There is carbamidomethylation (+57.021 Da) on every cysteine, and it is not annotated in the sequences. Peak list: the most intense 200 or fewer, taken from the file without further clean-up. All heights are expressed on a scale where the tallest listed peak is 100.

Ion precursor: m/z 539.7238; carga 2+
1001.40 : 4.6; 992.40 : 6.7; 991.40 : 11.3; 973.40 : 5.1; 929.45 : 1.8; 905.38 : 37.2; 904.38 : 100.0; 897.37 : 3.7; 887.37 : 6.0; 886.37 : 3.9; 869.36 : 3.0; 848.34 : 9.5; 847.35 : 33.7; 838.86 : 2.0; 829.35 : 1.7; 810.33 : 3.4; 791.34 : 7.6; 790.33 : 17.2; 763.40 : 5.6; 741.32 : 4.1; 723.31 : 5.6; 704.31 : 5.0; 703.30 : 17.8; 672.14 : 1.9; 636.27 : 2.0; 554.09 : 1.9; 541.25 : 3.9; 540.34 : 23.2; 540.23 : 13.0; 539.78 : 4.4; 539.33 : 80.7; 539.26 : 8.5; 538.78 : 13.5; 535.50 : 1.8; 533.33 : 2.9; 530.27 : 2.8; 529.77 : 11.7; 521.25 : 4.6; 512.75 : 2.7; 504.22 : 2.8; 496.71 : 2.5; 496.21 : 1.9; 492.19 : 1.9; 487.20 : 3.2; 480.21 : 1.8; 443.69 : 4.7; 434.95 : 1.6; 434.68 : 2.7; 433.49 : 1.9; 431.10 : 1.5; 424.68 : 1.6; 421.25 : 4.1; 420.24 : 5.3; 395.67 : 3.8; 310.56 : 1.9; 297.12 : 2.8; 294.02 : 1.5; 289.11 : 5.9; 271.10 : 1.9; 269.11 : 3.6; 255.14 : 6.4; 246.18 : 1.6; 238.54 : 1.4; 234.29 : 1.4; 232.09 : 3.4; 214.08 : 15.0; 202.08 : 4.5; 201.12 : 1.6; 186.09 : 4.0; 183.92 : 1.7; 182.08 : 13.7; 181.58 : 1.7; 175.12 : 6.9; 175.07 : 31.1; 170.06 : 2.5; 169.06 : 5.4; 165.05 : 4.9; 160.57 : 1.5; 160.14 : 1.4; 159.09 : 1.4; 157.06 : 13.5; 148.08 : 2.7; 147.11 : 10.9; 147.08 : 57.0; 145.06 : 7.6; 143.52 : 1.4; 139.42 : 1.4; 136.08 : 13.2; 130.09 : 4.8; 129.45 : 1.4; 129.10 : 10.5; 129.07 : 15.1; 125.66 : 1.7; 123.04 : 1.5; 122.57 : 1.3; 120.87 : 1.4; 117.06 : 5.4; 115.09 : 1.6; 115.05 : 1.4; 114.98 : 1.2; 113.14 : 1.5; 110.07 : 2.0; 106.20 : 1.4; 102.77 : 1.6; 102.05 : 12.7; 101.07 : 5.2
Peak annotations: y1 (182.08), y2 (269.11), y5 (703.30), y6 (790.33), y6++ (395.67), y7 (847.35), y8 (904.38), y9 (991.40), y9++ (496.21), b2 (175.07), b3 (232.09), b4 (289.11), b8 (810.33), b9 (897.37), y7-H2O (829.35), y8-H2O (886.37), y8-H2O++ (443.69), y9-H2O (973.40), y9-H2O++ (487.20), b2-H2O (157.06), b3-H2O (214.08), b4-H2O (271.10), a2 (147.08), int(GG) (115.05), int(SG-CO) (117.06), int(SG) (145.06), int(SGG) (202.08), immonium Y (136.08), a2 iso1 (148.08), y5 iso1 (704.31), y6 iso1 (791.34), y8 iso1 (905.38), y9 iso1 (992.40)
Peptide matches:
* SSGGSYRDSY (almost certain, 99%)
Elemental formula: C44H63N13O19; Mass error: -3.0 ppm; Share of listed intensity explained: 54%; Species: Homo sapiens; Observed mass: 1077.433 Da; Stretches of unproven order: Y6-D8

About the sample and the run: The sample analysed here came from Homo sapiens. The technique used to fragment the peptides was HCD.